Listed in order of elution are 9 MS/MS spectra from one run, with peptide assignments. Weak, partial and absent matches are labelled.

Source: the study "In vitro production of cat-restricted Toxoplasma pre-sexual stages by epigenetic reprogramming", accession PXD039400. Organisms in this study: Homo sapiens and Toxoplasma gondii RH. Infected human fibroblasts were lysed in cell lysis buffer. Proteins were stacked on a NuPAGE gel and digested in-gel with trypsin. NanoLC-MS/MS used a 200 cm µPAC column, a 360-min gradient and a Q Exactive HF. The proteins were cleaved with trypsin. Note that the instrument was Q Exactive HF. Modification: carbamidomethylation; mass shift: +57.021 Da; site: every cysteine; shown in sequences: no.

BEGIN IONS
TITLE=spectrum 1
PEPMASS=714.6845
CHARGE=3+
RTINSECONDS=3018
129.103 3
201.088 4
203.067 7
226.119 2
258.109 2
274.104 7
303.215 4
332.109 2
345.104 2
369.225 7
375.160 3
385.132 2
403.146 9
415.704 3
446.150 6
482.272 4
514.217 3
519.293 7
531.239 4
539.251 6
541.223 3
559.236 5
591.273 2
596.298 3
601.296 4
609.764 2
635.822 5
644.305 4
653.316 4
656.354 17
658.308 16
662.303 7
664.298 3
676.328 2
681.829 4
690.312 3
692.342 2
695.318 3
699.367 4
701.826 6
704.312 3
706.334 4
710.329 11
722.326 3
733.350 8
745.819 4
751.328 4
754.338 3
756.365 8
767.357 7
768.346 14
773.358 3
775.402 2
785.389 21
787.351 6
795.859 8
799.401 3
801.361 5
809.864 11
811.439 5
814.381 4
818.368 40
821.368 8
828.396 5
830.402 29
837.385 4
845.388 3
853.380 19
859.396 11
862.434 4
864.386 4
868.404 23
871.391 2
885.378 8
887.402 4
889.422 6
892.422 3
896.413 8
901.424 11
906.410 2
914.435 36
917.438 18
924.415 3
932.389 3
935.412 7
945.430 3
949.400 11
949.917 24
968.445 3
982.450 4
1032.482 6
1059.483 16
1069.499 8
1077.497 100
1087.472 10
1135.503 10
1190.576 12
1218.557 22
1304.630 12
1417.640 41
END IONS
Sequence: LEPGAAGKPNASMSPAAESEAR selected as M+1 (prob. 90%)
What each peak is: 591.273 = y5 | 662.303 = y6 | 733.350 = y7 | 830.402 = y8 | 415.704 = y8(2+) | 917.438 = y9 | 1135.503 = y11 | 1417.640 = y14 | 773.358 = y15(2+) | 837.385 = y17(2+) | 901.424 = y19(2+) | 596.298 = b7 | 644.305 = y6-H2O | 828.396 = y17-H2O(2+) | 892.422 = y19-H2O(2+) | 767.357 = b17-NH3(2+)

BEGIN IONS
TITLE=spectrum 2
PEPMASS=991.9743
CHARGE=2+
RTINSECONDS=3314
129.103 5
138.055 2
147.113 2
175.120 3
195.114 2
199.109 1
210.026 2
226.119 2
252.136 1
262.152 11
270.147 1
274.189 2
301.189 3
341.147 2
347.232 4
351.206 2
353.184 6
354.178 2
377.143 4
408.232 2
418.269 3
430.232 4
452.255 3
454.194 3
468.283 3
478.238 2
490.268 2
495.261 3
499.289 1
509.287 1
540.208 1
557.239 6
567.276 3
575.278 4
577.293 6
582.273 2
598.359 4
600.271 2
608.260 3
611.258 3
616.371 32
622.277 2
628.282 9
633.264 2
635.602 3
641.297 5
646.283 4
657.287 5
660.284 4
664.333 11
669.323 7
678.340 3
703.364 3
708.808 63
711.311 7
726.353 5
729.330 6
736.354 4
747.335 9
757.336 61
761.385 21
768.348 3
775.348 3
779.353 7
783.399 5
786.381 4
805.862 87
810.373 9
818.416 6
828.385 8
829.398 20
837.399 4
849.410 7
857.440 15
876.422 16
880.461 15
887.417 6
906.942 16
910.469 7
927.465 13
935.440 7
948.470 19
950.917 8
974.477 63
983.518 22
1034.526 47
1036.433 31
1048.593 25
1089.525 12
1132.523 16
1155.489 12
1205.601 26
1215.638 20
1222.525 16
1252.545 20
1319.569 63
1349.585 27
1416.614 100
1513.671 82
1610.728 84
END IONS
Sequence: KIEPPPPADCDAAEIDSR selected as M+2 (prob. 99%)
What each peak is: 175.120 = y1 | 262.152 = y2 | 490.268 = y4 | 761.385 = y7 | 876.422 = y8 | 1036.433 = y9 | 1222.525 = y11 | 1319.569 = y12 | 660.284 = y12(2+) | 1416.614 = y13 | 708.808 = y13(2+) | 1513.671 = y14 | 757.336 = y14(2+) | 1610.728 = y15 | 805.862 = y15(2+) | 468.283 = b4 | 195.114 = internal-PP

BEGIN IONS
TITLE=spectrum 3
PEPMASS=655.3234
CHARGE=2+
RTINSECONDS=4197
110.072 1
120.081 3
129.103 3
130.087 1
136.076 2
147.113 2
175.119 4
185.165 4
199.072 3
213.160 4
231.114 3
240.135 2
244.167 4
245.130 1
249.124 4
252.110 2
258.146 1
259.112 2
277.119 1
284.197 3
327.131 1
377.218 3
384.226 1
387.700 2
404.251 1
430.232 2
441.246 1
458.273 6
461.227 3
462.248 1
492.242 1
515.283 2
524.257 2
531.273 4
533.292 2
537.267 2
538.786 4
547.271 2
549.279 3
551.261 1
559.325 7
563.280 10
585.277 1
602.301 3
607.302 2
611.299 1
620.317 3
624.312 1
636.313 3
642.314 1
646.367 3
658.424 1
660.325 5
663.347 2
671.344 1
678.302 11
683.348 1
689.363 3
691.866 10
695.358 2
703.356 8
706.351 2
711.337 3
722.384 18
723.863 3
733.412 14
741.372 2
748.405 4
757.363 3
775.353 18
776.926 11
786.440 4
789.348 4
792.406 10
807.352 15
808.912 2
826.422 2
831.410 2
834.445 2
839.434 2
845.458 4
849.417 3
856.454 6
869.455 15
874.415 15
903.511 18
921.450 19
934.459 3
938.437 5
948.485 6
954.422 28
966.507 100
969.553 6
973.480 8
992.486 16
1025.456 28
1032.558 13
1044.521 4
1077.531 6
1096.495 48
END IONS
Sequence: VLAAFEDADTTR selected as M+1 (prob. 90%)
What each peak is: 175.119 = y1 | 377.218 = y3 | 492.242 = y4 | 563.280 = y5 | 678.302 = y6 | 807.352 = y7 | 954.422 = y8 | 1025.456 = y9 | 1096.495 = y10 | 213.160 = b2 | 284.197 = b3 | 185.165 = a2 | 120.081 = Imm-F

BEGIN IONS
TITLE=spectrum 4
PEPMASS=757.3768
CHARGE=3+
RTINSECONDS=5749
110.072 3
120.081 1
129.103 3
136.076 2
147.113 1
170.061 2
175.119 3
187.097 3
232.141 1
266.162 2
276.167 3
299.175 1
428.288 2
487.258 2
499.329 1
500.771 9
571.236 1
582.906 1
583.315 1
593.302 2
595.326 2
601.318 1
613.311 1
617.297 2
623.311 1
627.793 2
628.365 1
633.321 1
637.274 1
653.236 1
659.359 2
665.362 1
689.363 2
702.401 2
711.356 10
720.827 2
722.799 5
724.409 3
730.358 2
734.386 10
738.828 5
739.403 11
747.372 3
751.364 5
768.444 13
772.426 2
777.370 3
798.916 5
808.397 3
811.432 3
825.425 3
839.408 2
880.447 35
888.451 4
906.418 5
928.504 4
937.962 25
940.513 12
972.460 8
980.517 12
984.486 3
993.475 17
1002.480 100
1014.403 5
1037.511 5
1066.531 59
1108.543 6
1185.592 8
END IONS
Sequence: HKEDYESLMRPDLHLETR selected as M+1 (prob. 99%)
What each peak is: 175.119 = y1 | 276.167 = y2 | 768.444 = y6 | 980.517 = y8 | 734.386 = y12(2+) | 798.916 = y13(2+) | 880.447 = y14(2+) | 937.962 = y15(2+) | 1002.480 = y16(2+) | 1066.531 = y17(2+) | 711.356 = y17(3+) | 266.162 = b2 | 993.475 = y16-H2O(2+) | 751.364 = prec-NH3(3+) | 110.072 = Imm-H | 136.076 = Imm-Y

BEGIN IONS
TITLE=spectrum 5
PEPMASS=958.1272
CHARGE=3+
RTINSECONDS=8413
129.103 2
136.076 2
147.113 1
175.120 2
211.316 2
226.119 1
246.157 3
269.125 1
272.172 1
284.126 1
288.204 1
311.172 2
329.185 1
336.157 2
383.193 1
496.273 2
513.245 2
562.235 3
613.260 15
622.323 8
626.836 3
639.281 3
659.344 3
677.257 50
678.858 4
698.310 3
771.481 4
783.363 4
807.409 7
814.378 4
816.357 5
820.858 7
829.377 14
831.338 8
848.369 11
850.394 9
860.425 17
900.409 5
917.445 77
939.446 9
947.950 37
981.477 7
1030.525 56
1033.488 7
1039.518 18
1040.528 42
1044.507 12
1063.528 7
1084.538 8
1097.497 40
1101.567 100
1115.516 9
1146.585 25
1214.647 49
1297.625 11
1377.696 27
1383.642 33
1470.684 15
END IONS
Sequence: M(ox)REEDPGKEYATAYIALGSNLQGDAR selected as M+1 (prob. 90%)
What each peak is: 175.120 = y1 | 246.157 = y2 | 659.344 = y6 | 860.425 = y8 | 917.445 = y9 | 1030.525 = y10 | 1101.567 = y11 | 1214.647 = y12 | 1377.696 = y13 | 562.235 = b4 | 677.257 = b5 | 831.338 = b7 | 829.377 = b14(2+) | 900.409 = y9-NH3 | 1084.538 = y11-NH3 | 947.950 = y18-H2O(2+) | 1040.528 = y20-H2O(2+) | 1146.585 = y22-H2O(2+) | 613.260 = b5-CH4SO | 820.858 = b14-NH3(2+) | 329.185 = internal-ALGS | 336.157 = internal-YAT | 136.076 = Imm-Y

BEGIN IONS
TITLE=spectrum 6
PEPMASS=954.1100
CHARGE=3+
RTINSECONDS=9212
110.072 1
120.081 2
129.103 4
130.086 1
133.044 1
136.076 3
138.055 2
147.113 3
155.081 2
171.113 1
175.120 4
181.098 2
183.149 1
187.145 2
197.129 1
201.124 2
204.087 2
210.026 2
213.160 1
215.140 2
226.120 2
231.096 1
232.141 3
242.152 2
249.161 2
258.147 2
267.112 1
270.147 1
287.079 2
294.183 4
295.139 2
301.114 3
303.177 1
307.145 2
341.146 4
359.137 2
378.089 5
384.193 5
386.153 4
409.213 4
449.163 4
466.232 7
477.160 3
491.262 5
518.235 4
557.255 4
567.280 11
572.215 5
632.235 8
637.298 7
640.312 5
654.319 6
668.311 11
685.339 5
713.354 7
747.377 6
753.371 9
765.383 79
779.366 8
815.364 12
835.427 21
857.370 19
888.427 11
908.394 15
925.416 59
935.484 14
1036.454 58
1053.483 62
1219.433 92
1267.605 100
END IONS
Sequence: DGQSDSATLSESINSVTIQCPTTGDFK selected as M+2 (prob. 85%)
What each peak is: 147.113 = y1 | 294.183 = y2 | 409.213 = y3 | 466.232 = y4 | 567.280 = y5 | 765.383 = y7 | 925.416 = y8 | 1053.483 = y9 | 1267.605 = y11 | 301.114 = b3 | 129.103 = y1-H2O | 130.086 = y1-NH3 | 747.377 = y7-H2O | 908.394 = y8-NH3 | 1036.454 = y9-NH3 | 518.235 = y9-H2O(2+) | 857.370 = b9-H2O | 187.145 = internal-TL-CO | 197.129 = internal-TL-H2O | 201.124 = internal-LS | 215.140 = internal-TL | 242.152 = internal-IQ | 386.153 = internal-QCP | 120.081 = Imm-F | 133.044 = Imm-C(cam)

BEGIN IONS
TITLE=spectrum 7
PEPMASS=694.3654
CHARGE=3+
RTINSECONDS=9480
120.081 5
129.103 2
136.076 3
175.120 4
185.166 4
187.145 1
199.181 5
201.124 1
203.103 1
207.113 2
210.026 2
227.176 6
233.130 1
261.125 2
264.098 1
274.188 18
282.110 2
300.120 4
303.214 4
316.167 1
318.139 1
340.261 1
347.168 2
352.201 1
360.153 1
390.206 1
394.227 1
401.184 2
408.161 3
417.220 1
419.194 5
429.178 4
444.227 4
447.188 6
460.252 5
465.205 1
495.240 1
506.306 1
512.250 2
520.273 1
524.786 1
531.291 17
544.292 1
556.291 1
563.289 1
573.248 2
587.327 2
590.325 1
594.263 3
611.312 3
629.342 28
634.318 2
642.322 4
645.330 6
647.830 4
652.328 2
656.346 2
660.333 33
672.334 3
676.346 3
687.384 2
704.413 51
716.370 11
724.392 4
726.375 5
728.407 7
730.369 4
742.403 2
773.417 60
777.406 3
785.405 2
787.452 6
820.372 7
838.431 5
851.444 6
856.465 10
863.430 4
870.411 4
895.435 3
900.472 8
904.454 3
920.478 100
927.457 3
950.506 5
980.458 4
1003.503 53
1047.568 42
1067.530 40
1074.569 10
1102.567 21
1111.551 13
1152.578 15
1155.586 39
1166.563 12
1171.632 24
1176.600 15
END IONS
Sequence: LLLVDDDKVM(ox)GFAGQIGDR selected as M+3 (prob. 90%)
What each peak is: 175.120 = y1 | 347.168 = y3 | 460.252 = y4 | 645.330 = y6 | 716.370 = y7 | 863.430 = y8 | 1166.563 = y11 | 647.830 = y12(2+) | 820.372 = y15(2+) | 227.176 = b2 | 340.261 = b3 | 1003.503 = y10-CH4SO | 1102.567 = y11-CH4SO | 199.181 = a2 | 120.081 = Imm-F

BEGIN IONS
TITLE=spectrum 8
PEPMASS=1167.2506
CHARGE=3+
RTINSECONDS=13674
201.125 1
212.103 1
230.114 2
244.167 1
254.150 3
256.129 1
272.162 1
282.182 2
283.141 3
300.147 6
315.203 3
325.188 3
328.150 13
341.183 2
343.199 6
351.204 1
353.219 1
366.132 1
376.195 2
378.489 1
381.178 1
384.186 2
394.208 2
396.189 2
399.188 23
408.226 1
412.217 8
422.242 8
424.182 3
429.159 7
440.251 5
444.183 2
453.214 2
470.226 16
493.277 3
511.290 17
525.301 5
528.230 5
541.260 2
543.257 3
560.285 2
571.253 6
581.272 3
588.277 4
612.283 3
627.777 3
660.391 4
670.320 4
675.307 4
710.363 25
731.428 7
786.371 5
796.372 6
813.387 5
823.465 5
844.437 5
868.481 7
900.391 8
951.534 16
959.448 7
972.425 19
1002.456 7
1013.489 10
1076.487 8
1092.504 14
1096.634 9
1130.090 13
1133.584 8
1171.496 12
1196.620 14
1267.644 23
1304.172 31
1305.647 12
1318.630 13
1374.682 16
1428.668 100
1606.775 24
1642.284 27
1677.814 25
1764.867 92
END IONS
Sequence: LSAALSVPSAANFGSVCTPEAEAAEQAHASLEAIK selected as M+2 (prob. 90%)
What each peak is: 660.391 = y6 | 731.428 = y7 | 868.481 = y8 | 1196.620 = y11 | 1267.644 = y12 | 1764.867 = y17 | 1013.489 = y19(2+) | 1428.668 = y28(2+) | 201.125 = b2 | 272.162 = b3 | 343.199 = b4 | 254.150 = b3-H2O | 325.188 = b4-H2O | 525.301 = b6-H2O | 244.167 = a3 | 315.203 = a4 | 212.103 = internal-SAA-H2O | 230.114 = internal-SAA | 256.129 = internal-PSA | 328.150 = internal-TPE | 399.188 = internal-TPEA | 588.277 = internal-PSAANF

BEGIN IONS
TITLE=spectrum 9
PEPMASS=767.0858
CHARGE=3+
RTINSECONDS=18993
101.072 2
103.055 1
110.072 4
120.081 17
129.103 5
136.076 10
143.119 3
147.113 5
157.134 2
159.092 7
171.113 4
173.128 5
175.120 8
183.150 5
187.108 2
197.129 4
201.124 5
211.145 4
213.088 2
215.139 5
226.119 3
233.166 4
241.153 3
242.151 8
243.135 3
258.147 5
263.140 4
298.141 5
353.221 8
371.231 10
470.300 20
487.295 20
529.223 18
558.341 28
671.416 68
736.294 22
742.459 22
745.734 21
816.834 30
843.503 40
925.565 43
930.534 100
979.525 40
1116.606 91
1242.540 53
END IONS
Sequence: VSLGLIPSSEQAWSTALAVVNR selected as M+1 (prob. 70%) / VSLGLIPSSEQ(deam)AWSTALAVVNR (prob. 20%)
The extra dalton could be deamidation or an isotope peak.
What each peak is for the leading candidate: 175.120 = y1 | 487.295 = y4 | 558.341 = y5 | 671.416 = y6 | 742.459 = y7 | 843.503 = y8 | 930.534 = y9 | 1116.606 = y10 | 187.108 = b2 | 470.300 = b5 | 143.119 = internal-LG-CO | 171.113 = internal-LG | 173.128 = internal-SL-CO | 183.150 = internal-IP-CO | 201.124 = internal-SL | 211.145 = internal-IP | 258.147 = internal-SLG | 371.231 = internal-SLGL | 529.223 = internal-PSSEQ | 101.072 = Imm-Q | 159.092 = Imm-W